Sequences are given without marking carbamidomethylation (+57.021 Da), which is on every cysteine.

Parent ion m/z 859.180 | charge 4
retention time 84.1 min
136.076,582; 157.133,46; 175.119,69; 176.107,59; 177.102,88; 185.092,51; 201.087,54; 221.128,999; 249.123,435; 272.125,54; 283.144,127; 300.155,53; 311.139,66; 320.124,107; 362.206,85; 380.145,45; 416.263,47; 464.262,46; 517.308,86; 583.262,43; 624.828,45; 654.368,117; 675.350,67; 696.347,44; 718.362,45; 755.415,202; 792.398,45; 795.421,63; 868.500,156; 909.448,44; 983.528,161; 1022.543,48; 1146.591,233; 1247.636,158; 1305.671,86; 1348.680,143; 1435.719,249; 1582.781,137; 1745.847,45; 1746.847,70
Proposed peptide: TFLAM[+15.9949]LNHVLNVDGFYFSTTYDLTHTLQR [confident]
Elemental formula: C157H233N39O46S | Calculated monoisotopic mass: 3432.6813 Da | Intensity explained: 85% | Bonds covered: 15 of 28 | Protein match: Phosphatidylinositol-3-phosphatase SAC1 (SACM1L, Q9NTJ5) | Position in protein: 117-145 | Protein's organism: Homo sapiens | Stretches of unproven order: T1-F2, A4-F15, L27-Q28
Peak labels:
136.08  imm. Y
175.12  y1
221.13  a2
249.12  b2
272.13  internal-VDG
283.14  internal-FY-CO
311.14  internal-FY
320.12  internal-DGF
362.21  b3
380.15  internal-TYD
416.26  y3
464.26  internal-LNHV
517.31  y4
654.37  y5
675.35  b6-H2O
718.36  y12 2+
755.42  y6
868.50  y7
983.53  y8
1146.59  y9
1247.64  y10
1348.68  y11
1435.72  y12
1582.78  y13
1745.85  y14
1746.85  y14 isotope

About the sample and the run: Sampled organism(s): Homo sapiens. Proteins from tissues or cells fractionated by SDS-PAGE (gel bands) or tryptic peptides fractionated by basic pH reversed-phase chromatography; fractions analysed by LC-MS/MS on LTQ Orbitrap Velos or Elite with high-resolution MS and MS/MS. Conditions of this sample: clinical group: histologically normal; time: fetal; material: gut; extract: SDS-PAGE gel protein fractionation; method: gel fractionation, LTQ Orbitrap Velos; fraction: 13. Peptides were produced with trypsin as the protease. Fragmented by HCD.